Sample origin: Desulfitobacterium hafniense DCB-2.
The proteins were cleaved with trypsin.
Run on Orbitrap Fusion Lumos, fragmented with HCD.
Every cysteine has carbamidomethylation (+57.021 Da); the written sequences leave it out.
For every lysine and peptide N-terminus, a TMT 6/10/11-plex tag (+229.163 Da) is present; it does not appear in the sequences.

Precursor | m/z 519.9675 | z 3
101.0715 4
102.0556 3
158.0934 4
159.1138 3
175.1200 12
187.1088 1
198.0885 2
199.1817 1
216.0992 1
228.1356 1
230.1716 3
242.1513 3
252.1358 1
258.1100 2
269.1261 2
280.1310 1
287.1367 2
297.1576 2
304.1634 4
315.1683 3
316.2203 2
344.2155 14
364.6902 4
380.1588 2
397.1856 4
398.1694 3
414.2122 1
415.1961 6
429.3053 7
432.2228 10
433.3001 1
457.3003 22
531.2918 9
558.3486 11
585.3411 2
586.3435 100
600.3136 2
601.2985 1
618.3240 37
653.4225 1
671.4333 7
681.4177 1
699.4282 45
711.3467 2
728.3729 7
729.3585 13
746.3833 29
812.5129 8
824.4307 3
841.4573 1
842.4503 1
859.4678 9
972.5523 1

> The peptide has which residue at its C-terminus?
Arginine, R.

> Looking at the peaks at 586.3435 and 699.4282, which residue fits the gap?
Taking the difference yields 113.0847, in agreement with leucine or isoleucine (L/I), residue mass 113.0841.

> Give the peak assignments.
175.1200 y1; 304.1634 y2; 432.2228 y3; 531.2918 y4; 618.3240 y5; 746.3833 y6; 859.4678 y7; 972.5523 y8; 344.2155 b1; 457.3003 b2; 586.3435 b3; 699.4282 b4; 812.5129 b5; 158.0934 y1-NH3; 287.1367 y2-NH3; 414.2122 y3-H2O; 415.1961 y3-NH3; 600.3136 y5-H2O; 601.2985 y5-NH3; 728.3729 y6-H2O; 729.3585 y6-NH3; 364.6902 y6-H2O++; 841.4573 y7-H2O; 681.4177 b4-H2O; 316.2203 a1; 429.3053 a2; 558.3486 a3; 671.4333 a4; 159.1138 internal SV-CO; 187.1088 internal SV; 198.0885 internal QS-H2O; 216.0992 internal QS; 228.1356 internal VQ; 242.1513 internal LQ; 258.1100 internal QE; 297.1576 internal QSV-H2O; 315.1683 internal QSV; 101.0715 Q immonium; 102.0556 E immonium; 230.1716 intact tag

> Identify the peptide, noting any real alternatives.
NLEILQSVQER (very high)